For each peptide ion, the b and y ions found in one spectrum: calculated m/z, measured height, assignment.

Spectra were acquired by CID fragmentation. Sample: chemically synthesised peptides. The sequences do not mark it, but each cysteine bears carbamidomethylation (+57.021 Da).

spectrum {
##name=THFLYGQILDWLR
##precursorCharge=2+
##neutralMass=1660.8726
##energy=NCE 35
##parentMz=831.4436
m/z	RelativeIntensity	Ion
239.1139	61	b2
288.2030	784	y2
360.1792	90	b6++
386.1823	53	b3
408.2423	32	y6++
424.2085	10000	b7++
472.2716	706	y7++
474.2823	3975	y3
499.2664	100	b4
582.3140	47	y9++
589.3093	764	y4
662.3297	36	b5
702.3933	1302	y5
712.3903	93	y11++
719.3511	55	b6
780.9197	116	y12++
815.4774	2668	y6
847.4097	6411	b7
960.4938	2595	b8
1000.5574	45	y8
1073.5779	75	b9
1188.6047	329	b10
1374.6841	1281	b11
1487.7682	2235	b12
1560.8322	82	y12
}

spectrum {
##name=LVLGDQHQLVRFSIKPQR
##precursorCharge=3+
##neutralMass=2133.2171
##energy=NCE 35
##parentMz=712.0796
m/z	RelativeIntensity	Ion
213.1598	217	b2
303.1775	59	y2
321.2083	5	y5++
326.2438	109	b3
382.2085	121	b7++
383.2653	78	b4
400.2303	234	y3
438.2585	82	y7++
446.2378	61	b8++
498.2922	189	b5
516.3091	627	y8++
528.3253	332	y4
552.3140	148	b10++
565.8433	662	y9++
622.3853	731	y10++
626.3508	312	b6
630.3646	485	b11++
641.4093	10000	y5
686.4146	1170	y11++
703.8988	357	b12++
728.4413	216	y6
747.4148	269	b13++
754.9440	1427	y12++
763.4097	313	b7
818.9733	1978	y13++
868.0043	463	b15++
875.5098	347	y7
876.4868	619	y14++
891.4683	318	b8
904.9976	5034	y15++
916.5307	164	b16++
961.5396	8574	y16++
980.5600	557	b17++
1004.5524	152	b9
1011.0738	292	y17++
1031.6108	45	y8
1103.6207	194	b10
1130.6793	60	y9
1243.7633	29	y10
1259.7219	62	b11
1606.9064	4	b14
1735.0013	7	b15
1751.9663	10	y14
}

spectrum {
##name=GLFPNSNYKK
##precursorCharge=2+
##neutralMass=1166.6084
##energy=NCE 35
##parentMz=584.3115
m/z	RelativeIntensity	Ion
171.1128	78	b2
275.2078	88	y2
318.1812	744	b3
320.1767	5	y5++
377.1981	62	y6++
415.2340	38	b4
425.7245	3167	y7++
438.2711	106	y3
499.2587	8667	y8++
511.2587	21	b9++
529.2769	28	b5
552.3140	204	y4
555.8007	135	y9++
616.3090	35	b6
639.3461	321	y5
730.3519	35	b7
753.3890	508	y6
850.4418	10000	y7
893.4152	142	b8
997.5101	764	y8
1021.5101	294	b9
}

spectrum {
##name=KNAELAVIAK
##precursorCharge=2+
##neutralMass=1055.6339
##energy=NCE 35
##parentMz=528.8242
m/z	RelativeIntensity	Ion
147.1128	1	y1
218.1499	980	y2
243.1452	323	b2
251.1734	31	y5++
307.7154	21	y6++
314.1767	183	b6++
314.1823	183	b3
331.2340	972	y3
372.2367	42	y7++
407.7553	315	y8++
420.2529	149	b8++
430.3024	521	y4
443.2249	288	b4
464.7767	94	y9++
501.3395	1154	y5
556.3090	274	b5
614.4236	1678	y6
627.3461	457	b6
726.4145	1770	b7
743.4662	1418	y7
814.5033	3723	y8
839.4985	1888	b8
910.5356	1616	b9
928.5462	10000	y9
}

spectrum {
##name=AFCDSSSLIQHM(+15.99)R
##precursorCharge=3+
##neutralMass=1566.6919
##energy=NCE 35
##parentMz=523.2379
m/z	RelativeIntensity	Ion
161.5808	1	y2++
175.1190	35	y1
219.1128	540	b2
230.1103	14	y3++
294.1396	8	y4++
322.1544	48	y2
350.6816	61	y5++
379.1435	322	b3
407.2236	18	y6++
450.7396	1235	y7++
459.2133	94	y3
494.1704	259	b4
494.2556	259	y8++
537.7717	386	y9++
581.2025	32	b5
587.2719	79	y4
595.2852	1877	y10++
623.7797	11	b11++
668.2344	27	b6
675.3005	10000	y11++
697.2974	11	b12++
700.3559	61	y5
748.8347	207	y12++
755.2665	9	b7
813.4399	9	y6
868.3505	25	b8
900.4720	19	y7
981.4346	2	b9
987.5040	1	y8
1109.4932	1	b10
}

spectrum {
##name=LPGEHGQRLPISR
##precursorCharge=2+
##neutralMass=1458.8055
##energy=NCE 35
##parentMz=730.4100
m/z	RelativeIntensity	Ion
211.1441	46	b2
262.1510	188	y2
268.1656	58	b3
360.1772	10	b7++
371.2401	13	y6++
375.2350	91	y3
397.2082	214	b4
435.2694	54	y7++
438.2278	296	b8++
463.7802	211	y8++
472.2878	2327	y4
494.7698	297	b9++
532.3096	10000	y9++
534.2671	560	b5
543.2961	722	b10++
585.3719	2034	y5
591.2885	288	b6
596.8309	983	y10++
599.8382	752	b11++
625.3416	4299	y11++
673.8680	1976	y12++
719.3471	145	b7
741.4730	55	y6
869.5316	94	y7
875.4482	1287	b8
926.5530	388	y8
988.5323	1176	b9
1063.6119	153	y9
1085.5851	122	b10
1192.6545	33	y10
1198.6691	394	b11
1249.6760	208	y11
1285.7012	752	b12
1346.7288	5	y12
}

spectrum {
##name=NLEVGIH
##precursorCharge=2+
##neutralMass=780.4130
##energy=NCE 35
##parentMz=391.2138
m/z	RelativeIntensity	Ion
156.0768	181	y1
213.1290	6	y4++
228.1343	4419	b2
269.1608	92	y2
277.6503	26	y5++
326.1823	1157	y3
334.1923	671	y6++
357.1768	1228	b3
425.2507	2930	y4
456.2453	588	b4
513.2667	40	b5
554.2933	10000	y5
626.3508	104	b6
667.3774	140	y6
}

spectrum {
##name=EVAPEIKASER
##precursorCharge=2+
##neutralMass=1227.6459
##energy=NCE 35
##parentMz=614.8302
m/z	RelativeIntensity	Ion
175.1190	34	y1
229.1183	343	b2
300.1554	265	b3
304.1616	117	y2
352.2085	210	y6++
391.1936	661	y3
397.2082	32	b4
416.7298	253	y7++
462.2307	973	y4
463.2531	154	b9++
465.2562	10000	y8++
500.7747	6377	y9++
526.2507	95	b5
527.7744	18	b10++
550.3090	1027	y10++
590.3256	1957	y5
639.3348	208	b6
703.4097	1472	y6
767.4298	123	b7
832.4523	328	y7
838.4669	323	b8
925.4989	44	b9
929.5051	2849	y8
1000.5422	883	y9
1054.5415	235	b10
1099.6106	39	y10
}

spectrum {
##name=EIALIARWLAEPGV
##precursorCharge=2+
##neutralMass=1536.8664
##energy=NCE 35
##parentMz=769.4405
m/z	RelativeIntensity	Ion
243.1339	115	b2
272.1605	3369	y3
314.1711	230	b3
384.2423	99	b7++
401.2031	1204	y4
427.2551	297	b4
464.2560	42	y8++
472.2402	702	y5
477.2820	53	b8++
533.8240	114	b9++
540.3392	381	b5
556.3166	186	y10++
569.3426	210	b10++
585.3243	349	y6
611.3763	347	b6
612.8586	327	y11++
633.8639	2272	b11++
648.3771	754	y12++
682.3903	679	b12++
710.9010	10000	b13++
771.4036	24	y7
927.5047	346	y8
953.5567	355	b8
998.5418	475	y9
1066.6407	2937	b9
1111.6259	304	y10
1137.6779	3533	b10
1224.7100	465	y11
1266.7205	7686	b11
1295.7471	260	y12
1363.7732	13	b12
1408.8311	3	y13
1420.7947	30	b13
}

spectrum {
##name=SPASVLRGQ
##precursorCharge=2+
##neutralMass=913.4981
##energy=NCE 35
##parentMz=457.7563
m/z	RelativeIntensity	Ion
147.0764	65	y1
185.0921	2566	b2
204.0979	522	y2
237.1452	20	y4++
256.1292	3643	b3
286.6794	354	y5++
330.1954	52	y6++
343.1612	2322	b4
356.2110	1833	b7++
360.1990	3057	y3
365.7140	1285	y7++
384.7218	327	b8++
414.2403	5742	y8++
442.2296	2720	b5
473.2831	10000	y4
555.3137	1450	b6
572.3515	4653	y5
659.3835	7031	y6
711.4148	1877	b7
730.4206	4705	y7
768.4363	378	b8
827.4734	58	y8
}